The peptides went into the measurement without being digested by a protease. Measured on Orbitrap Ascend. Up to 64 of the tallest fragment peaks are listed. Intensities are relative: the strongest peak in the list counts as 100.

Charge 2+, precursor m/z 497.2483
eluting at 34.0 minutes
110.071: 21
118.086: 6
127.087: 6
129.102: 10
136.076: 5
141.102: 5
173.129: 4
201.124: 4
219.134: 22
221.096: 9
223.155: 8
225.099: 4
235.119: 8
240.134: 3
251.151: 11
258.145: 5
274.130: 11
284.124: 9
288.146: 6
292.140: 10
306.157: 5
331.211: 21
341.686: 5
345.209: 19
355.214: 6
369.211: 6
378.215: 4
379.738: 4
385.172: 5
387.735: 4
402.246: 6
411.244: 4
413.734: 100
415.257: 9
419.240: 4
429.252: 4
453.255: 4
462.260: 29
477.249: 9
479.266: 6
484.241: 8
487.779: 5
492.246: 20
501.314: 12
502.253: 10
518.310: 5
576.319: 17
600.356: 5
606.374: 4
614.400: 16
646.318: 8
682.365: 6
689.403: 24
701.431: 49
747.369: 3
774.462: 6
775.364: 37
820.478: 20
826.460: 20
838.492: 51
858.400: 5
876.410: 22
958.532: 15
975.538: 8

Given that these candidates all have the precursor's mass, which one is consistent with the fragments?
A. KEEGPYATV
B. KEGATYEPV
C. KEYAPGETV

Answer: C, KEYAPGETV. Number of matched b and y ions: 5 for A, 3 for B and 8 for C.

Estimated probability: 99%
Fragment annotation: 118.086 -> y1, 219.134 -> y2, 502.253 -> y5, 258.145 -> b2, 492.246 -> b4, 646.318 -> b6, 775.364 -> b7, 876.410 -> b8, 201.124 -> y2-H2O, 484.241 -> y5-H2O, 240.134 -> b2-H2O, 858.400 -> b8-H2O, 747.369 -> a7, 136.076 -> imm. Y
Apparently also in the isolation window: APHLVKGAMA, charge 2, m/z 497.78; its peaks: 221.096 -> y2, 306.157 -> b3, 419.240 -> b4, 477.249 -> y5, 518.310 -> b5, 576.319 -> y6, 689.403 -> y7, 774.462 -> b8, 826.460 -> y8